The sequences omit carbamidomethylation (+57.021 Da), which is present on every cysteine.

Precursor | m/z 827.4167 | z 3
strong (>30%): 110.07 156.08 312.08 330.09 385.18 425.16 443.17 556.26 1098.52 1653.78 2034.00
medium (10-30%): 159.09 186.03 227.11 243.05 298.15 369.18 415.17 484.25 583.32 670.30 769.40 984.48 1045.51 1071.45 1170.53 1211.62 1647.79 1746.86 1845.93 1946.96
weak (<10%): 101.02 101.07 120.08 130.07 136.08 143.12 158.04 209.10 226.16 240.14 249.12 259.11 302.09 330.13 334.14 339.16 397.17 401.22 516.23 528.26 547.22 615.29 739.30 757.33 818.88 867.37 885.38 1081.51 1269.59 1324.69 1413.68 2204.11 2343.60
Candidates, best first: {"EFGLSTVVNQCNYRPVPISGSR": "high"}
Modifications: only the fixed ones | Calculated monoisotopic mass: 2479.2278 Da | Explained intensity: 14%
Assigned peaks: 101.07 imm. Q | 120.08 imm. F | 136.08 imm. Y | 249.12 a2 | 259.11 b2-H2O | 334.14 b3 | 1647.79 y14 | 1746.86 y15 | 1845.93 y16 | 1946.96 y17 | 2034.00 y18 | 2204.11 y20

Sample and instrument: enzyme=trypsin. The instrument was Orbitrap Fusion. The peak lists were processed by MaxQuant, which moves fragments of known charge to their 1+ m/z.